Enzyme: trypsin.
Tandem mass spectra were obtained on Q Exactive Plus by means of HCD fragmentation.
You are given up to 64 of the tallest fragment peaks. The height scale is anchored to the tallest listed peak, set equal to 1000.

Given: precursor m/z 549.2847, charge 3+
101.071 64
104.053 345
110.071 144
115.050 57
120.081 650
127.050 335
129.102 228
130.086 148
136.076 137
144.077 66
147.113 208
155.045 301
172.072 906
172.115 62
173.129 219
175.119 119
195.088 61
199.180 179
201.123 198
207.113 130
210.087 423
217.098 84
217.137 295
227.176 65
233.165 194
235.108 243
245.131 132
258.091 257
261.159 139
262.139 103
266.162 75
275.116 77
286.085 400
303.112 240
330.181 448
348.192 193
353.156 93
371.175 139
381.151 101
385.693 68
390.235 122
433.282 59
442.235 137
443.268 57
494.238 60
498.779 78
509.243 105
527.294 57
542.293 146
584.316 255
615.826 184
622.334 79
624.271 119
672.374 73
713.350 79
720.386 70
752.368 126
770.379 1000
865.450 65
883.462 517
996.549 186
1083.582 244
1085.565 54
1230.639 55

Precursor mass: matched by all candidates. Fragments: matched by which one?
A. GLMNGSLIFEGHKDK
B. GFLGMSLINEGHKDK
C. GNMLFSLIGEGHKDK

Answer: C

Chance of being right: 0.99
What each peak is:
| m/z | ion |
|---|---|
| 147.113 | y(1) |
| 262.139 | y(2) |
| 390.235 | y(3) |
| 527.294 | y(4) |
| 584.316 | y(5) |
| 770.379 | y(7) |
| 385.693 | y(7)^2 |
| 883.462 | y(8) |
| 442.235 | y(8)^2 |
| 996.549 | y(9) |
| 498.779 | y(9)^2 |
| 1083.582 | y(10) |
| 542.293 | y(10)^2 |
| 1230.639 | y(11) |
| 615.826 | y(11)^2 |
| 672.374 | y(12)^2 |
| 172.072 | b(2) |
| 303.112 | b(3) |
| 129.102 | y(1)-18 |
| 130.086 | y(1)-17 |
| 752.368 | y(7)-18 |
| 865.450 | y(8)-18 |
| 155.045 | b(2)-17 |
| 286.085 | b(3)-17 |
| 144.077 | a(2) |
| 275.116 | a(3) |
| 173.129 | SL-28 internal |
| 195.088 | GH internal |
| 199.180 | LI-28 internal |
| 201.123 | SL internal |
| 207.113 | FS-28 internal |
| 217.098 | FS-18 internal |
| 217.137 | ML-28 internal |
| 227.176 | LI internal |
| 233.165 | LF-28 internal |
| 235.108 | FS internal |
| 245.131 | ML internal |
| 261.159 | LF internal |
| 266.162 | HK internal |
| 330.181 | LFS-18 internal |
| 348.192 | LFS internal |
| 381.151 | GEGH internal |
| 104.053 | imm M |
| 110.071 | imm H |
| 120.081 | imm F |